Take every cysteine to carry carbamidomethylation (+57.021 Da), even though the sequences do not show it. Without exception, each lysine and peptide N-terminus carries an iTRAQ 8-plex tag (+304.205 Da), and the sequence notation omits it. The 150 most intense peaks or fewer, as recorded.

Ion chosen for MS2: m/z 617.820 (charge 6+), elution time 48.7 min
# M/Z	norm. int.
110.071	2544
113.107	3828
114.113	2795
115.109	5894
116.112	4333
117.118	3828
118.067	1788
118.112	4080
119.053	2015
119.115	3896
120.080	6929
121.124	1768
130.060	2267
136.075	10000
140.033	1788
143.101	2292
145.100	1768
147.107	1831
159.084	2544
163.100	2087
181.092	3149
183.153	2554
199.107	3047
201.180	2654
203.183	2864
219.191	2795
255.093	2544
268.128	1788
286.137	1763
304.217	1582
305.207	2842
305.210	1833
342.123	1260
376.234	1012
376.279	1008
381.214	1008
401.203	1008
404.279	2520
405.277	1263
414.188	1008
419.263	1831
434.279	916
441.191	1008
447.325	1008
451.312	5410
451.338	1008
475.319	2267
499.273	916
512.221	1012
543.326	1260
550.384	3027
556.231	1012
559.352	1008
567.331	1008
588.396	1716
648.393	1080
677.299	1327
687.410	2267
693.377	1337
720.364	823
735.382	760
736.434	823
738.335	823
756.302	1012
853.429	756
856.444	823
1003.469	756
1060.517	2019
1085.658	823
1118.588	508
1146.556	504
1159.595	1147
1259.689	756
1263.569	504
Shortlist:
  VYGSYEGVVEDPEVDAVYMPLPTSLHVK - probable, 90%
Modifications: only the fixed ones; Chemical formula: C155[13C]14H261N37[15N]2O51S; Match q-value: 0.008; Measured neutral mass: 3700.876 Da; Residues whose order the peaks leave open: G3-G7, V9-M19, P20-L21, P22-H26
Peak annotations: 451.31 = y1 | 550.38 = y2 | 1085.66 = y7 | 543.33 = y7^2 | 648.39 = y9^2 | 404.28 = b1 | 567.33 = b2 | 1060.52 = b7 | 1159.60 = b8 | 693.38 = b4-H2O | 856.44 = b5-H2O | 376.28 = a1 | 268.13 = int. EGV-H2O | 286.14 = int. EGV | 110.07 = imm H | 136.08 = imm Y | 305.21 = whole tag | 113.11 = reporter | 114.11 = reporter | 115.11 = reporter | 116.11 = reporter | 117.12 = reporter | 118.11 = reporter | 119.12 = reporter

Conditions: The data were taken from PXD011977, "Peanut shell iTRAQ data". The sample was prepared from Arachis hypogaea. Cleavage enzyme: trypsin. The data come from TripleTOF 5600.